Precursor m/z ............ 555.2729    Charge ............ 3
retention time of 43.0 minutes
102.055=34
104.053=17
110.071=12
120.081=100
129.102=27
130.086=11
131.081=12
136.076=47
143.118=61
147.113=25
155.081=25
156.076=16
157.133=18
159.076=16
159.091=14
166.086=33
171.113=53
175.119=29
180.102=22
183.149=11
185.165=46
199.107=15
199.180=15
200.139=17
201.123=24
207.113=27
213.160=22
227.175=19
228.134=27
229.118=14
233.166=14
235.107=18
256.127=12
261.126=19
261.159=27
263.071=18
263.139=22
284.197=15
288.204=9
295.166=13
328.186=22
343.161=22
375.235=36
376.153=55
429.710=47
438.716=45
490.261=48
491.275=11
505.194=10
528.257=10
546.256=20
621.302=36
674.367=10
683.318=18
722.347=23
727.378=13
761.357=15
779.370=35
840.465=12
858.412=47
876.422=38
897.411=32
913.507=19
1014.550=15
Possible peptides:
* AVLM(ox)DLEPGTMDSLR (50%)
* AVLM(ox)DLEPGTMDSIR (50%)
Leucine and isoleucine cannot be told apart here.
Observed mass: 1662.797 Da
Peaks accounted for, taking the likeliest candidate: 102.055: immonium E, 104.053: immonium M, 143.118: a2, 171.113: b2, 175.119: y1, 256.127: int. PGT, 284.197: b3, 288.204: y2, 375.235: y3, 376.153: int. LM(ox)D, 429.710: y8-18^2, 438.716: y8^2, 490.261: y4, 505.194: int. M(ox)DLE, 546.256: b5, 621.302: y5, 722.347: y6, 761.357: y7-18, 779.370: y7, 858.412: y8-18, 876.422: y8

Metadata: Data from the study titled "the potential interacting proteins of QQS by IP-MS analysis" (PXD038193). In terms of species, the sample is from Arabidopsis thaliana. The sample: material: anthers; time: flower stage 12-15; genotype: QQS overexpression (35S:QQS-GFP); extract: anti-GFP immunoprecipitation. enzyme=trypsin. The measurements used LTQ as the mass spectrometer and HCD for fragmentation.